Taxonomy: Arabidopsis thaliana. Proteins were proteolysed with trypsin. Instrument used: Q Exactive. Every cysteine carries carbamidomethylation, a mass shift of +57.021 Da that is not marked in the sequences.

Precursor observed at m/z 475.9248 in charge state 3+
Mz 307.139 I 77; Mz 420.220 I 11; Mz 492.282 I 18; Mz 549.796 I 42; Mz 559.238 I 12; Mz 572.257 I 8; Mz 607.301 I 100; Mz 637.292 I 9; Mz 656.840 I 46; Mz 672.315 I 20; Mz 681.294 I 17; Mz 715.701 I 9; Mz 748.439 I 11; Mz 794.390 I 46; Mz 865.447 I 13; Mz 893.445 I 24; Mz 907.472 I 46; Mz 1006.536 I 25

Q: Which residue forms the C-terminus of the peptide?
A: The residue is lysine (K).

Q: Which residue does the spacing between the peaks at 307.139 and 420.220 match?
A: Difference 113.081, in line with leucine or isoleucine (L/I) (residue mass 113.084).

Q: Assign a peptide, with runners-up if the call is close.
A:
1) LVDDRFFLICK [99%]

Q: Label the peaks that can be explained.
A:
307.139 → y2
420.220 → y3
492.282 → y7^2+
549.796 → y8^2+
607.301 → y9^2+
656.840 → y10^2+
893.445 → b7
1006.536 → b8

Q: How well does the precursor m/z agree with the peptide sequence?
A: Calc. m/z 475.9235, error +2.8 ppm.

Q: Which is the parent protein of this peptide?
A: ATP-dependent protease La (LON) domain protein (LCP1, Q9FXH3), residues 137 to 147.